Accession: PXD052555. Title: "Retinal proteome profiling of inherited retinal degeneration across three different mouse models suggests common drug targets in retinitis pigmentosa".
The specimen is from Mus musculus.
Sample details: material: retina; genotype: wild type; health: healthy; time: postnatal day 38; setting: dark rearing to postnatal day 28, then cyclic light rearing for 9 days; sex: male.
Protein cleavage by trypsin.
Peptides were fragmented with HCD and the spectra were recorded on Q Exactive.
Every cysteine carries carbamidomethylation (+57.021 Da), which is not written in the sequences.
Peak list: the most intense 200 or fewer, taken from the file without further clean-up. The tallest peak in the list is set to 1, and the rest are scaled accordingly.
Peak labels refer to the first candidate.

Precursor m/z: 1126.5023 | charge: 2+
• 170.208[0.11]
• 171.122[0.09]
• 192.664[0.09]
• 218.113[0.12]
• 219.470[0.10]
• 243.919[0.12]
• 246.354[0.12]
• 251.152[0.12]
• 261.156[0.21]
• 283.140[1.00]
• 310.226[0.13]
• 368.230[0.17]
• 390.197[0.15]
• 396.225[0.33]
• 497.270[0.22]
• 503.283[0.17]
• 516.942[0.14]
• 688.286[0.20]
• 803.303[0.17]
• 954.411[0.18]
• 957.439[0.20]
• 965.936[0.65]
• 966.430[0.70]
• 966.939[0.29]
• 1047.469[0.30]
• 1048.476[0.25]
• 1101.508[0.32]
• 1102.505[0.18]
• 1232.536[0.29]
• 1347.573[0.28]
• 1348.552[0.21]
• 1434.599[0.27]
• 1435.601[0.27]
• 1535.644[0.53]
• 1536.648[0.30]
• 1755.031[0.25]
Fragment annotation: 261.16 y3 | 390.20 y4 | 503.28 y5 | 1101.51 y10 | 1232.54 y11 | 1347.57 y12 | 1434.60 y13 | 1535.64 y14 | 965.94 y18^2 | 1047.47 y19^2 | 283.14 internal PGQ | 396.23 internal PGQI | 497.27 internal PGQIT | 966.43 y18^2 13C | 966.94 y18^2 13C2 | 1102.51 y10 13C | 1435.60 y13 13C | 1536.65 y14 13C
Assignment: SAYPGQITSN[Deamidated]MFCAGYLEGGK
Certainty: 0.99
Mods: deamidation on N10
Calculated monoisotopic mass: 2250.9926 Da
From protein: Serine protease 1 (PRSS1, P00760)
Location: 173-193
Measured neutral mass: 2250.990 Da
Order taken from the database: S1-A2, P4-I7, F12-Y16, G19-K21